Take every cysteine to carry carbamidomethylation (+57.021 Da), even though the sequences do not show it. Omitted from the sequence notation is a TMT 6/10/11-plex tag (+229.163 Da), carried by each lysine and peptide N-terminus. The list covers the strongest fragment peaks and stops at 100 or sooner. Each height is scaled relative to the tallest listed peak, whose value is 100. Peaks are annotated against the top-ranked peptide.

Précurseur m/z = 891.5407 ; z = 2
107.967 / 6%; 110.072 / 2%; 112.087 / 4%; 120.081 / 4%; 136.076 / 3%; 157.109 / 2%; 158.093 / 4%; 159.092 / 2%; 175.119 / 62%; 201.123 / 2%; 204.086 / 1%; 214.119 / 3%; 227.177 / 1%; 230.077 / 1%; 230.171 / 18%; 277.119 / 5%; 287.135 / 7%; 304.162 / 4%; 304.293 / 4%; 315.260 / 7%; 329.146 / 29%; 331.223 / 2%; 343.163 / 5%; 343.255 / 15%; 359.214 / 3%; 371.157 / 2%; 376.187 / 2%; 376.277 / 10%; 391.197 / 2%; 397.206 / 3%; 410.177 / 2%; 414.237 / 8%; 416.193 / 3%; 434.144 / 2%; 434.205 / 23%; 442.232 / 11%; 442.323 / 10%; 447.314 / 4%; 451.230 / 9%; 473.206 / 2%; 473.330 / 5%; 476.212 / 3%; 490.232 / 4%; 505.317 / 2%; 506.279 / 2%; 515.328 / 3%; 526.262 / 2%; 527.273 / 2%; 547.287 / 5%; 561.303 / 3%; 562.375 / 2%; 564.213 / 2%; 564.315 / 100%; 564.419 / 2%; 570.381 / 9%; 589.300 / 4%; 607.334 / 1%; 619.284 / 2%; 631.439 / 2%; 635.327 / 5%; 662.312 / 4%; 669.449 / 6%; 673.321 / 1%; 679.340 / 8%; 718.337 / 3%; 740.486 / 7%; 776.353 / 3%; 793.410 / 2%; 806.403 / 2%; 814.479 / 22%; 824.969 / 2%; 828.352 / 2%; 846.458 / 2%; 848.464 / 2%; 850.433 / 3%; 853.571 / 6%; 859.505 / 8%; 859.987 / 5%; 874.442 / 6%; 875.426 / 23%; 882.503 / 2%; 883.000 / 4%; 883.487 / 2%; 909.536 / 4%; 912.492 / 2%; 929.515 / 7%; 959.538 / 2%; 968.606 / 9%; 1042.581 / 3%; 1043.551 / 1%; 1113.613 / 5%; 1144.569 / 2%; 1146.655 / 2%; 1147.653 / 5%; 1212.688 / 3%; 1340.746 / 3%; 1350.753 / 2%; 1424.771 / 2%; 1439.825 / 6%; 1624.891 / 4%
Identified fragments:
- 112.087: Imm-R-NH3
- 157.109: y1-H2O
- 158.093: y1-NH3
- 175.119: y1
- 230.171: tag ion
- 315.260: a1
- 343.255: b1
- 442.323: b2
- 515.328: y4
- 570.381: b3
- 669.449: b4
- 740.486: b5
- 814.479: y7
- 853.571: b6
- 912.492: y8-NH3
- 929.515: y8
- 968.606: b7
- 1042.581: y9
- 1113.613: y10
- 1212.688: y11
- 1340.746: y12
- 1439.825: y13
Candidate sequences: {"IVQVALN[+0.9840]GLENILR": "99%"}
Molecular formula: C77[13C]4H141N20[15N]O23
Calculated mass: 1781.0614 Da
Mass error: +3.1 ppm
Share of listed intensity explained: 33%
Backbone bonds with an ion: 9 of 13
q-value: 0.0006
Residues whose order the peaks leave open: G8-E10, N11-L13

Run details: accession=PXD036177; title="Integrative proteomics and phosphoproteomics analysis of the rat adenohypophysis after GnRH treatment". Derived from Rattus norvegicus. Experimental condition: material: adenohypophysis; multiplexed conditions: negative control and GnRH (gonadorelin) treated. Digestion: trypsin. Measured on Q Exactive HF (HCD).